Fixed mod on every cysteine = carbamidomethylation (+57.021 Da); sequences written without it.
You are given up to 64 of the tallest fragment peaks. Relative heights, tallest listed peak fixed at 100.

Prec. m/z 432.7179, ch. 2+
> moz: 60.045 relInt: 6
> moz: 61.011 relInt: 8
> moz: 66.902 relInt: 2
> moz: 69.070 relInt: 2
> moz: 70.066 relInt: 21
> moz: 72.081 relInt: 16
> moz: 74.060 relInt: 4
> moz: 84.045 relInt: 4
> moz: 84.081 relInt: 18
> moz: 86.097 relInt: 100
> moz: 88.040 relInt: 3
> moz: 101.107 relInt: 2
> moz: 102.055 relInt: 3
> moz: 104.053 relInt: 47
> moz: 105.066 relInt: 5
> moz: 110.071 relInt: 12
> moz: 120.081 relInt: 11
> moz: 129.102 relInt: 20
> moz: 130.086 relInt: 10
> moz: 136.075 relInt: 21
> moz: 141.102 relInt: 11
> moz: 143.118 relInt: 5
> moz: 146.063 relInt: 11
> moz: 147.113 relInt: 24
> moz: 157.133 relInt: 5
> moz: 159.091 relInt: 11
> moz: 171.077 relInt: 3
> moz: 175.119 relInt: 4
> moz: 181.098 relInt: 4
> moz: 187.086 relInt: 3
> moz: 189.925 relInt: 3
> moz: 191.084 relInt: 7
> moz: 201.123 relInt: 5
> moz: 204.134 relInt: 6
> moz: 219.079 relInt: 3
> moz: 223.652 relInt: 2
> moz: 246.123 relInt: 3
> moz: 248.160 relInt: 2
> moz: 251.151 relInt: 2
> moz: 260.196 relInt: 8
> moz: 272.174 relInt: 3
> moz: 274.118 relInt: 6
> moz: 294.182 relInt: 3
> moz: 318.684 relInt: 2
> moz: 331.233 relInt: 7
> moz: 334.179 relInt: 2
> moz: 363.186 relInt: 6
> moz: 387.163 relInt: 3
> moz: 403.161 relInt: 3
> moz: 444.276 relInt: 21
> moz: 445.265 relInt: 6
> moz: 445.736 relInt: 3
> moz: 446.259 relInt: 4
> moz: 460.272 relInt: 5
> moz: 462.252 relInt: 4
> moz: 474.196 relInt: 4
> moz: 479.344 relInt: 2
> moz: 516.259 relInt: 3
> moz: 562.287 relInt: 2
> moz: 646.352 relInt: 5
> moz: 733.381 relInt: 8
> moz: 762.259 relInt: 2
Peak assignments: y1 +K (147.113), y2 +L (260.196), y3 +A (331.233), y4 +E (460.272), y5 +W (646.352), y6 +S (733.381), b2 +MS (219.079), y1-18 (129.102), y1-17 (130.086), a2 (191.084), internal SW-28 (246.123), internal SW (274.118), internal WEA (387.163), internal SWE (403.161), internal SWEA (474.196), Imm-S (60.045), Imm-E-18 (84.045), Imm-K-17 (84.081), Imm-L/I (86.097), Imm-K (101.107), Imm-E (102.055), Imm-M (104.053), Imm-W (159.091)
Sequence: MSWEALK 0.99
Formula: C39H61N9O11S | Calculated monoisotopic mass: 863.4211 Da | Bonds covered: 6 of 6 | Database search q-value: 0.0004 | Neutral mass: 863.421 Da

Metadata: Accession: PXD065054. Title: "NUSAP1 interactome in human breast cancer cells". The origin of the sample is Homo sapiens. Sample conditions: strain: MDA-MB-231; material: cell lysate; genotype: stable Flag-NUSAP1 expression; health: triple-negative breast cancer; treatment: MG132; dose: 10 µM; time: 6 h; extract: anti-Flag immunoprecipitation. Cleaved with trypsin. Mass spectrometer: Q Exactive HF. Fragmentation method: HCD.